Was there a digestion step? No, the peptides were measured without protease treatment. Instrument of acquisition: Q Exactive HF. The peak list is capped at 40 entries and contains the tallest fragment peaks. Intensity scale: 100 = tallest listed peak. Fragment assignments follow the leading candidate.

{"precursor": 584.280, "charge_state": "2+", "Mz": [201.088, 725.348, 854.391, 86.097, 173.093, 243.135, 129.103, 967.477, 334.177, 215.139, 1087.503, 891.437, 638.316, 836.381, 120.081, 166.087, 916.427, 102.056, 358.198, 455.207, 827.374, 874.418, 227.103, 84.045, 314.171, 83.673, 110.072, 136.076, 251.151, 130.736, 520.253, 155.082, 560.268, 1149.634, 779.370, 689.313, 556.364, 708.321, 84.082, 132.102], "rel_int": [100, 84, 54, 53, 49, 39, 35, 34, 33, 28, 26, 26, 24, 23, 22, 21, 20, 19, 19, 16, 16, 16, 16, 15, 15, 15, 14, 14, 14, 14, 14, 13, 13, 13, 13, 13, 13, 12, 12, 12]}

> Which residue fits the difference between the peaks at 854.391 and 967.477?
The distance between the peaks is 113.086, which fits the residue mass of leucine or isoleucine (L/I), 113.084.

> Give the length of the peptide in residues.
Length: 10 residues.

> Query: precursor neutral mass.
Evaluating 2 × (m/z − 1.00728) gives 1166.545 Da.

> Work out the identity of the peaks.
166.087 [y1+], 638.316 [y5+], 725.348 [y6+], 854.391 [y7+], 967.477 [y8+], 201.088 [b2+], 314.171 [b3+], 874.418 [b8+], 708.321 [y6-NH3+], 836.381 [y7-H2O+], 173.093 [a2+], 215.139 [internal-EL-CO], 243.135 [internal-EL], 84.045 [imm(E-H2O)], 84.082 [imm(K-NH3)], 86.097 [imm(L/I)], 102.056 [imm(E)], 120.081 [imm(F)]

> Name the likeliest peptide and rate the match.
  AELESSKEQF - very strong, 99%

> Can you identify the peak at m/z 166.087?
The peak at m/z 166.087 is assigned to y1+, which represents the last residue (F), charge 1+.